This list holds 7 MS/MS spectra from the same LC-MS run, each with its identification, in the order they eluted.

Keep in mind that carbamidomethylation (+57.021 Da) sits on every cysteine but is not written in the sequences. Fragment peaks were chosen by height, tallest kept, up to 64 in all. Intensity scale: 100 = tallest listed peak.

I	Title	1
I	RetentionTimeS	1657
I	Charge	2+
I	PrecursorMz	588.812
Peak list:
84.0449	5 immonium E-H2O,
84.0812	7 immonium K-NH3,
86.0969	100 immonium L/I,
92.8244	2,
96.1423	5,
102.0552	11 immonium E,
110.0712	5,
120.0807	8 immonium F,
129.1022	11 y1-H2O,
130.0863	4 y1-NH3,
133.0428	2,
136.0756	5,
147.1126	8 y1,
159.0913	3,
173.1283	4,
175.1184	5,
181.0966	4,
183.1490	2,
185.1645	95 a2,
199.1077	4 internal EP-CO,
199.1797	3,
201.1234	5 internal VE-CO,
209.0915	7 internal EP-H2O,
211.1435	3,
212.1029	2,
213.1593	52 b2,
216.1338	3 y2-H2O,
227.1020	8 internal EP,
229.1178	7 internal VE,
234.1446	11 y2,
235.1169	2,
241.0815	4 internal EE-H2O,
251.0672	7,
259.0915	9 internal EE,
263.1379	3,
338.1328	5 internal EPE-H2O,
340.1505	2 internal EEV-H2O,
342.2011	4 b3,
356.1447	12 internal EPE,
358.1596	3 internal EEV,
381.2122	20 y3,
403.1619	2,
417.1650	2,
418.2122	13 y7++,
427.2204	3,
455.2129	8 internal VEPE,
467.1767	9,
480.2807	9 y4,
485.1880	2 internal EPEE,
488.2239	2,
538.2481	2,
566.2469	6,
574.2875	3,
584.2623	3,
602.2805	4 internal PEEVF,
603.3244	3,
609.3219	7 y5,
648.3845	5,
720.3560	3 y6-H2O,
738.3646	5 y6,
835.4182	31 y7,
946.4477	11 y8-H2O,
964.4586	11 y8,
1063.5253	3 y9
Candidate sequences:
#1 IVEPEEVFSK (confidence 99%)
Backbone bonds with an ion: 9 of 9 | Residues whose order the peaks leave open: none

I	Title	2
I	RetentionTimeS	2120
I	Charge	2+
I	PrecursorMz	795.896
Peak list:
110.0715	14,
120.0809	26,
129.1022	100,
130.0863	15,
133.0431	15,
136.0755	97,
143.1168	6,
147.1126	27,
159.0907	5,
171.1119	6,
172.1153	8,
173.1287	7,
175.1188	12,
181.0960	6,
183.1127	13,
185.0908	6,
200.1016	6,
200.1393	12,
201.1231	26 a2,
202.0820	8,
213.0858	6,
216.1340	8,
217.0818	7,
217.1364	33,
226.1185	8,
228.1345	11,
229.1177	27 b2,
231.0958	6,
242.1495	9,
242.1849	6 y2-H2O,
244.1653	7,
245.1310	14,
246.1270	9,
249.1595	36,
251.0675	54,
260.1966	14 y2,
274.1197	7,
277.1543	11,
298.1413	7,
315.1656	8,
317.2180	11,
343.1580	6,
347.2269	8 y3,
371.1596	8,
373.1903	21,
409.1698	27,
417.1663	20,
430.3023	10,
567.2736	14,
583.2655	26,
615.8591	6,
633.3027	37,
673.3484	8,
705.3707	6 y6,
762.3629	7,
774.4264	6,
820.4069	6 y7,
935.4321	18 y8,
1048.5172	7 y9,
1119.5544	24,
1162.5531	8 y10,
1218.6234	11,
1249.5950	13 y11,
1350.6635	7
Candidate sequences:
#1 IDISNIDDTQESKI (confidence 90%)
Backbone bonds with an ion: 9 of 13 | Residues whose order the peaks leave open: I1-D2, T9-E11, K13-I14

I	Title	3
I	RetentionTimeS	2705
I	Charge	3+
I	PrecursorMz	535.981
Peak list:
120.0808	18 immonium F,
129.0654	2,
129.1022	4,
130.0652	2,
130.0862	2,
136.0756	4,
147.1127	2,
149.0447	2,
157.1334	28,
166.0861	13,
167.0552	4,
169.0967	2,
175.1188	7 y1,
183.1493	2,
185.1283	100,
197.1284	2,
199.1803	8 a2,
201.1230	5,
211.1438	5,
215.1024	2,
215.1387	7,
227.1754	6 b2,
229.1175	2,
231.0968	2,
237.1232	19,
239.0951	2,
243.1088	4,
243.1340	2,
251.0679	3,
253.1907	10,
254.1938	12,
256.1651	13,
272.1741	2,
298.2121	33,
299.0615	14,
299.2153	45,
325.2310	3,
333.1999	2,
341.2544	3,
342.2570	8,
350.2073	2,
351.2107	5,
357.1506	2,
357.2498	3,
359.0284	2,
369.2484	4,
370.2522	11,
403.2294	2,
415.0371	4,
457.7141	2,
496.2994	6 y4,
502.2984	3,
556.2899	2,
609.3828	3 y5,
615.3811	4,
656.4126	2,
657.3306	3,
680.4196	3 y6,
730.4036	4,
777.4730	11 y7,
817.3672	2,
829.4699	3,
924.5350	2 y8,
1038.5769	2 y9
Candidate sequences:
#1 LLVNQNFPAIAIHR (confidence 90%)
Backbone bonds with an ion: 8 of 13 | Residues whose order the peaks leave open: V3-Q5, A11-H13

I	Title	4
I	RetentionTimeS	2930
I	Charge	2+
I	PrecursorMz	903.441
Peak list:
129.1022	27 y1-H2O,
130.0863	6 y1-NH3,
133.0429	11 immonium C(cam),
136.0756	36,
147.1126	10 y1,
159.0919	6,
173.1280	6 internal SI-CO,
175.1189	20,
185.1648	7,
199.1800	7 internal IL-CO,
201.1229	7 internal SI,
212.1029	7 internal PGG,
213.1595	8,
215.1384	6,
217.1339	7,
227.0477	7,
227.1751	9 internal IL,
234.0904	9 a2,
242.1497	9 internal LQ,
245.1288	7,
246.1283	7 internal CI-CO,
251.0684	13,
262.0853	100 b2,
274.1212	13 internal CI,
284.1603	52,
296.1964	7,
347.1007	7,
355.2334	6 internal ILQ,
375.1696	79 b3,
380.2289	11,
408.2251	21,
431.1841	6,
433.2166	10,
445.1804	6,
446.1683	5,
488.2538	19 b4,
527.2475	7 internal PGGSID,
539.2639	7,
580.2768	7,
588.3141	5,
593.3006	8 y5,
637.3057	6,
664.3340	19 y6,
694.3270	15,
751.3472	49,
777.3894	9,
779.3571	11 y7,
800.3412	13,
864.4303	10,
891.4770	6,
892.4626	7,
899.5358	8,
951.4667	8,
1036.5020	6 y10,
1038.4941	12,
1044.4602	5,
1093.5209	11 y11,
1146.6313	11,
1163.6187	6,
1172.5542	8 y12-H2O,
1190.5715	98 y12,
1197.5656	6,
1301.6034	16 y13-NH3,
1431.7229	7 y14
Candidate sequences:
#1 TCILQPGGSIDASDMLK (confidence 99%)
Backbone bonds with an ion: 10 of 16 | Residues whose order the peaks leave open: T1-C2, G8-I10, S13-L16

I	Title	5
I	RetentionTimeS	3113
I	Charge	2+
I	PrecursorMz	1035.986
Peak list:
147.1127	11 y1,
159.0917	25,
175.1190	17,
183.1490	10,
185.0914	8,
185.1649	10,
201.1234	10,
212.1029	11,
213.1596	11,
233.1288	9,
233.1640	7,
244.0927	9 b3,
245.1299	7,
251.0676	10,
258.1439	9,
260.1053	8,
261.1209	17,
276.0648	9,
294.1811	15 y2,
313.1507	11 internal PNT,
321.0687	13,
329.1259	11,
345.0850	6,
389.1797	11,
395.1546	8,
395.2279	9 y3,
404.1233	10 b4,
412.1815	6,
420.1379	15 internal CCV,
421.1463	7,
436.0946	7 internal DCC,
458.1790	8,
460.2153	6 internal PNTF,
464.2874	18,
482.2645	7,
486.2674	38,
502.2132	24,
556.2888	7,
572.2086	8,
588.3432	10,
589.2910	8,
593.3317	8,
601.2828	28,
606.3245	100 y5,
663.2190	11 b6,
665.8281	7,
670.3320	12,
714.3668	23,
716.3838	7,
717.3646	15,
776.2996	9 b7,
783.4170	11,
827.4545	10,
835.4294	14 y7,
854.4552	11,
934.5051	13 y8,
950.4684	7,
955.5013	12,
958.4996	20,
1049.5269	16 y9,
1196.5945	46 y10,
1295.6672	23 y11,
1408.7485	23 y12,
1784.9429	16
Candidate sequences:
#1 GADCCVLVFDVTQPNTFK (confidence 99%)
Backbone bonds with an ion: 12 of 17 | Residues whose order the peaks leave open: G1-D3, C5-V6, T12-Q13, P14-N15

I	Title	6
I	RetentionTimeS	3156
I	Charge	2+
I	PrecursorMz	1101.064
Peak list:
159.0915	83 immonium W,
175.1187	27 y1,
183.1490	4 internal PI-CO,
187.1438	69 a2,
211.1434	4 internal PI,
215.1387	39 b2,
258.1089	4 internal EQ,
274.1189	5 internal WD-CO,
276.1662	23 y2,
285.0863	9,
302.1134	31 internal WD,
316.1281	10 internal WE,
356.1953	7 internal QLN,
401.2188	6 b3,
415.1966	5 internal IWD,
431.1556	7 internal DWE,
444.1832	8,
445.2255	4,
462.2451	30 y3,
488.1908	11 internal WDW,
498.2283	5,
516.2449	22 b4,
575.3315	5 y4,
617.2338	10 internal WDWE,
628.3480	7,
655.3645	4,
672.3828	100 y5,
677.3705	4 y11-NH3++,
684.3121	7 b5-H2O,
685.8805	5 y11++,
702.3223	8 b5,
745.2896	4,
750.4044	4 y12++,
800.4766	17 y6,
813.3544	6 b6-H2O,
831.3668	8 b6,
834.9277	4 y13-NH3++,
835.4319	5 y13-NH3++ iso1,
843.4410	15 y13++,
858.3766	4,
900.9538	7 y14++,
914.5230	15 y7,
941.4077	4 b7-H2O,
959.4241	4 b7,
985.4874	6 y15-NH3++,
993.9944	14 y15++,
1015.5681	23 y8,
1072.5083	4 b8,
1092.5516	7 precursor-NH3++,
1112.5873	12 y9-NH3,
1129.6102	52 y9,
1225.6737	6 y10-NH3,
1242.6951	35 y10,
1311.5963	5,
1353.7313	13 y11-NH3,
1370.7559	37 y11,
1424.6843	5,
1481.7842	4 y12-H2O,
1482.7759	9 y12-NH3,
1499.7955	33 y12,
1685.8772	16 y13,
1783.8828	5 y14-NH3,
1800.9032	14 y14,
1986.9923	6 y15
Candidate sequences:
#1 TIWDWEQLNTNKPIWTR (confidence 99%)
Backbone bonds with an ion: 15 of 16 | Residues whose order the peaks leave open: T1-I2

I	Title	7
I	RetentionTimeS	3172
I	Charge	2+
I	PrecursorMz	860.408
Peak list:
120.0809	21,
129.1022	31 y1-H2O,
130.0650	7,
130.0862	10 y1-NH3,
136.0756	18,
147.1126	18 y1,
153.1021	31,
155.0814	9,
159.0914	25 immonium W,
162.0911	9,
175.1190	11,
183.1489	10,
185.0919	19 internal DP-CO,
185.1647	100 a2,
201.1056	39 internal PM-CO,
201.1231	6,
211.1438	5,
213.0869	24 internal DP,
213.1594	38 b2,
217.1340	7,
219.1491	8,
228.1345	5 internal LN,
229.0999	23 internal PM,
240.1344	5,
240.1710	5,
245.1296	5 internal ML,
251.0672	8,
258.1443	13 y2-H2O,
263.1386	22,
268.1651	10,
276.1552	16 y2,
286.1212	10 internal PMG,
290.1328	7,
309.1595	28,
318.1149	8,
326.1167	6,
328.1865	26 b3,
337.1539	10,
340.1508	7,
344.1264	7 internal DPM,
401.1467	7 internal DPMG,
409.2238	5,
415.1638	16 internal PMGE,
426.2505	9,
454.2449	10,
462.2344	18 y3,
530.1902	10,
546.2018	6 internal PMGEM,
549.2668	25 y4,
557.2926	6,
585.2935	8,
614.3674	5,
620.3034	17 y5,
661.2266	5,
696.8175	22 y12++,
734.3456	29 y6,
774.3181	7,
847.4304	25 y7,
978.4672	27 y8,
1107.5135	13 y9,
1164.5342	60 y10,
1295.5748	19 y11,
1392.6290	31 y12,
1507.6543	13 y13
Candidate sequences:
#1 LVDPMGEMLNASWEK (confidence 99%)
Backbone bonds with an ion: 13 of 14 | Residues whose order the peaks leave open: L1-V2

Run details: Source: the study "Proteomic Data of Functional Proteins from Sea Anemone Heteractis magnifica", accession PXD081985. Proteins of the sea anemone Heteractis magnifica tentacle and column were profiled by integrating transcriptome and shotgun proteomics to catalogue venom and functional protein families. This deposit holds tissue proteome runs; the tissues were compared descriptively. Sample conditions: organism: Heteractis magnifica; material: tentacle tissue. The peptides result from digestion with trypsin. Mass spectrometer: Q Exactive. Fragmentation method: HCD.